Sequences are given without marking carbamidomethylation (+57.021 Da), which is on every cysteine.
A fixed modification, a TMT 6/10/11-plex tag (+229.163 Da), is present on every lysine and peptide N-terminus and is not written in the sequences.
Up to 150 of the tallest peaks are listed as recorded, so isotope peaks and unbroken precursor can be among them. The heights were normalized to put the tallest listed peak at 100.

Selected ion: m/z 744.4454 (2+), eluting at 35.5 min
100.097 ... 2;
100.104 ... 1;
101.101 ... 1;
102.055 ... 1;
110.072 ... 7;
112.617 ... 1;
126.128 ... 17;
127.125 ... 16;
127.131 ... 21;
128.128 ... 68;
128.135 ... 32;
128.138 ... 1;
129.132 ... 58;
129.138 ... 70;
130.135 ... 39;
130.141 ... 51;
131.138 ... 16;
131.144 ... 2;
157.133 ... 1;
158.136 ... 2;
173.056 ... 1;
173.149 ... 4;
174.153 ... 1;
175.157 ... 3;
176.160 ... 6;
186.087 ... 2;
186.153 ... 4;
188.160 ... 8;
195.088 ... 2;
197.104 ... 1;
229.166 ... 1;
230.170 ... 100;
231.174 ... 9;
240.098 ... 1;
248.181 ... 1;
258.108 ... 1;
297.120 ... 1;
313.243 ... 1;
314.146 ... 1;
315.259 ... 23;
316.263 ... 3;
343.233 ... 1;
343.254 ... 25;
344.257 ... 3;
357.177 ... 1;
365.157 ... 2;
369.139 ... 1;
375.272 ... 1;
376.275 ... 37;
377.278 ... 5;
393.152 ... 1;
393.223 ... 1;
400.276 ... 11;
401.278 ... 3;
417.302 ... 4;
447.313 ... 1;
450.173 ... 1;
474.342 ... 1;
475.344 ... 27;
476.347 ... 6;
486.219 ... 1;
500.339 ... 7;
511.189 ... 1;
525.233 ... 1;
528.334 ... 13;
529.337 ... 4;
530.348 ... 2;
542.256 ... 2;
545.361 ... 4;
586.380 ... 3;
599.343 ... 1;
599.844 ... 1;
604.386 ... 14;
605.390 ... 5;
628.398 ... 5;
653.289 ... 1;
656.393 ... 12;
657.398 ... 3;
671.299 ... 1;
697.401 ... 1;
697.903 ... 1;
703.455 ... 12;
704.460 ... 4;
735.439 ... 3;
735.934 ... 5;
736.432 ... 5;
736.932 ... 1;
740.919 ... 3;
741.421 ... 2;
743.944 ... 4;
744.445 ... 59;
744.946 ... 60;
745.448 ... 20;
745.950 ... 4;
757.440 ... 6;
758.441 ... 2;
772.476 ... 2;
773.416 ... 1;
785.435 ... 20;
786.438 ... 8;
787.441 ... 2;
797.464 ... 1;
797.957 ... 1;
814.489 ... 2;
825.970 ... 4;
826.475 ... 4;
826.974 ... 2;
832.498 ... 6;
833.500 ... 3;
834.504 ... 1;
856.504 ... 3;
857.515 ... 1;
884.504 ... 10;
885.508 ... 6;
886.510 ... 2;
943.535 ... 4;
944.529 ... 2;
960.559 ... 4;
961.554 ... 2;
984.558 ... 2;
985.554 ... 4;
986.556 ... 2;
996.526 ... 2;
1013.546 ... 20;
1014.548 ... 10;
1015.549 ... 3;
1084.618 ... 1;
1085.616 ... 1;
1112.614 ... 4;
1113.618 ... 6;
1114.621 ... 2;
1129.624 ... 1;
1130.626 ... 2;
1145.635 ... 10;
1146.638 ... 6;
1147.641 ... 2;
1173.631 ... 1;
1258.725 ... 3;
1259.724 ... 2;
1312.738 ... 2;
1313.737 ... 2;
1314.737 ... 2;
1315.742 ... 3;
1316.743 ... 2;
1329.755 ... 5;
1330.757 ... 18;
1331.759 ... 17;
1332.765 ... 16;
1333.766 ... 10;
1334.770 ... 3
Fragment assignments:
102.055: immonium E
126.128: reporter ion
127.125: reporter ion
127.131: reporter ion
128.128: reporter ion
128.135: reporter ion
128.138: reporter ion
129.132: reporter ion
129.138: reporter ion
130.135: reporter ion
130.141: reporter ion
131.138: reporter ion
131.144: reporter ion
186.087: internal GQ
230.170: tag ion
231.174: tag ion M+1
240.098: internal QE-H2O
258.108: internal QE
314.146: internal GQQ
315.259: a1
316.263: a1 M+1
343.254: b1
344.257: b1 M+1
357.177: internal QEV
376.275: y1
377.278: y1 M+1
400.276: b2
401.278: b2 M+1
475.344: y2
476.347: y2 M+1
486.219: internal QEVE
500.339: a3
528.334: b3
529.337: b3 M+1
586.380: y3-H2O
604.386: y3
605.390: y3 M+1
628.398: a4
656.393: b4
657.398: b4 M+1
703.455: y4
704.460: y4 M+1
735.439: precursor-H2O++
735.934: precursor-NH3++
736.432: precursor-NH3++ M+1
736.932: precursor-NH3++ M+2
744.445: precursor++
744.946: precursor++ M+1
745.448: precursor++ M+2
745.950: precursor++ M+3
757.440: a5
758.441: a5 M+1
785.435: b5
786.438: b5 M+1
787.441: b5 M+2
814.489: y5-H2O
832.498: y5
833.500: y5 M+1
834.504: y5 M+2
856.504: a6
857.515: a6 M+1
884.504: b6
885.508: b6 M+1
886.510: b6 M+2
943.535: y6-NH3
960.559: y6
961.554: y6 M+1
985.554: a7
986.556: a7 M+1
996.526: b7-NH3
1013.546: b7
1014.548: b7 M+1
1015.549: b7 M+2
1084.618: a8
1085.616: a8 M+1
1112.614: b8
1113.618: b8 M+1
1114.621: b8 M+2
1145.635: y8
1146.638: y8 M+1
1147.641: y8 M+2
Sequence: IGQQEVEVK
Confidence: very strong
Mods: only the fixed ones | Molecular formula: C60[13C]8H116N14[15N]2O20 | Protein: Complement C3 (C3, P01027) | Residues the ladder does not order: none

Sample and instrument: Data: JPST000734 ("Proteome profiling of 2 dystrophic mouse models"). Species: Mus musculus. The sample: strain: C57BL/6 background; material: tibialis anterior muscle; health: mixed: healthy and Duchenne muscular dystrophy models; multiplexed genotypes: wild type, mdx, mdx52 (3 mice each); fraction: IEF fraction 56. The proteins were cleaved with trypsin. For these measurements the instrument was Q Exactive and fragmentation was done by HCD.